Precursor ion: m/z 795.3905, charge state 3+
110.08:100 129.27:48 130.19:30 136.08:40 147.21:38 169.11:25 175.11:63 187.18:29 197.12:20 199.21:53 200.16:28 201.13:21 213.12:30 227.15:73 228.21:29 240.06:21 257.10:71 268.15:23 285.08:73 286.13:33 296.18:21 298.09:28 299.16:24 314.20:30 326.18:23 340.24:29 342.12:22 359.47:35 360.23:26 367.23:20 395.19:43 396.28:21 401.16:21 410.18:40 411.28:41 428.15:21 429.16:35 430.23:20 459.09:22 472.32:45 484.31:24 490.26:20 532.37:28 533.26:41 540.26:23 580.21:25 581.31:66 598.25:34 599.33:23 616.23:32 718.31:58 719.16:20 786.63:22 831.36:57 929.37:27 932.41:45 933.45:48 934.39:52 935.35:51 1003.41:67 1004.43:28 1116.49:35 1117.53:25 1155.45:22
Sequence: HFE(me)STPDTPEIIATIHGEGYR (90%)
PTMs: methylation on E3; Calculated monoisotopic mass: 2383.1444 Da; Error: +2.2 ppm; Bonds covered: 13 of 20; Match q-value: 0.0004; Neutral mass: 2383.150 Da; Stretches of unproven order: H1-F2, S4-T5, P6-T8, P9-E10, G17-E18, G19-Y20
Marked peaks:
110.08 100 imm H
129.27 48 n/a
130.19 30 n/a
136.08 40 imm Y
147.21 38 n/a
169.11 25 n/a
175.11 63 y1
187.18 29 n/a
197.12 20 n/a
199.21 53 n/a
200.16 28 n/a
201.13 21 n/a
213.12 30 n/a
227.15 73 n/a
228.21 29 n/a
240.06 21 n/a
257.10 71 a2
268.15 23 n/a
285.08 73 b2
286.13 33 n/a
296.18 21 n/a
298.09 28 n/a
299.16 24 n/a
314.20 30 n/a
326.18 23 n/a
340.24 29 n/a
342.12 22 n/a
359.47 35 n/a
360.23 26 n/a
367.23 20 n/a
395.19 43 y3
396.28 21 n/a
401.16 21 n/a
410.18 40 b3-H2O
411.28 41 n/a
428.15 21 b3
429.16 35 n/a
430.23 20 n/a
459.09 22 n/a
472.32 45 n/a
484.31 24 n/a
490.26 20 n/a
532.37 28 n/a
533.26 41 n/a
540.26 23 n/a
580.21 25 n/a
581.31 66 y5
598.25 34 b5-H2O
599.33 23 n/a
616.23 32 b5
718.31 58 y6
719.16 20 y6 13C
786.63 22 n/a
831.36 57 y7
929.37 27 b8
932.41 45 y8
933.45 48 n/a
934.39 52 n/a
935.35 51 n/a
1003.41 67 y9
1004.43 28 y9 13C
1116.49 35 y10
1117.53 25 y10 13C
1155.45 22 b10

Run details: The peptides come from proteins digested with trypsin. Recorded on Orbitrap Fusion Lumos. MS2 resolution: low (0.5 m/z tolerance).